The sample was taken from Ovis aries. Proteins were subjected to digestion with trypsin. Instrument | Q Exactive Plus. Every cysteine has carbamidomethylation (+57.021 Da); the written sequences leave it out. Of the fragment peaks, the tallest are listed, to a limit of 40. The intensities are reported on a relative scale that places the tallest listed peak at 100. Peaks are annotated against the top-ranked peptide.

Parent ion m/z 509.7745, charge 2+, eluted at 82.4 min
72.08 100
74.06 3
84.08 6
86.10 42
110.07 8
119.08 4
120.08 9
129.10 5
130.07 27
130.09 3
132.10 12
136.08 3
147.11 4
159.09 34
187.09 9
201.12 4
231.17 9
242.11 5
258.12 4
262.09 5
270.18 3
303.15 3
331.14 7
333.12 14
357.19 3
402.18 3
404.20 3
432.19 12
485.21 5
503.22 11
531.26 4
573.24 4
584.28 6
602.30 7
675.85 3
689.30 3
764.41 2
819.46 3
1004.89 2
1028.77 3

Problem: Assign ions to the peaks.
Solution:
72.08	immonium V
74.06	a1
86.10	immonium L/I
132.10	y1
159.09	immonium W
231.17	y2
258.12	int AW
262.09	b2
270.18	int AVV
331.14	int CAV
333.12	b3
357.19	int VAW
404.20	a4
432.19	b4
531.26	b5
584.28	b6-H2O
602.30	b6

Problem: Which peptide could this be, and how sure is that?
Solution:
1. TCAVVAWVL, almost certain

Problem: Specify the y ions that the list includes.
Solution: y1 and y2.